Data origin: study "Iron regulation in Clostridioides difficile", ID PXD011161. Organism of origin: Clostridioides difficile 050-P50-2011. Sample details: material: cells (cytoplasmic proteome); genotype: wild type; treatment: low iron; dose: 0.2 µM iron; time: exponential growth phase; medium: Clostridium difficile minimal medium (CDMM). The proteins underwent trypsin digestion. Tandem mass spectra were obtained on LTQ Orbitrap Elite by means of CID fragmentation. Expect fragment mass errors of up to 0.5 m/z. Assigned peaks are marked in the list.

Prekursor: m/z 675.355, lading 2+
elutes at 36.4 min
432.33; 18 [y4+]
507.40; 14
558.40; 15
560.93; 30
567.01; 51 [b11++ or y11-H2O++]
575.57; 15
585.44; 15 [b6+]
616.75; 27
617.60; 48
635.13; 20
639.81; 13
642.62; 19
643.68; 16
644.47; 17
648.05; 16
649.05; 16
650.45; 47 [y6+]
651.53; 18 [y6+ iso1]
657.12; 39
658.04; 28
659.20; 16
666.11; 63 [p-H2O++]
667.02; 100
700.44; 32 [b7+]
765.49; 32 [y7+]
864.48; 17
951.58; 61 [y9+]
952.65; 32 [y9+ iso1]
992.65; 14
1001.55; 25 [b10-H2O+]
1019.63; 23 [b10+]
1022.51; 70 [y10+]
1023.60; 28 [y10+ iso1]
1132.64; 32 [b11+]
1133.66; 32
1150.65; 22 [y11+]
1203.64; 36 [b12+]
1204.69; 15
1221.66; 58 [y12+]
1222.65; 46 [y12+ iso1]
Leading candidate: KAQAGEDFATLAK
Conf.: 0.99
Calculated mass: 1348.6987 Da
Matched intensity: 57%
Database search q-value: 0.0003
Observed mass: 1348.695 Da
Order not shown by the fragments: G5-E6, F8-A9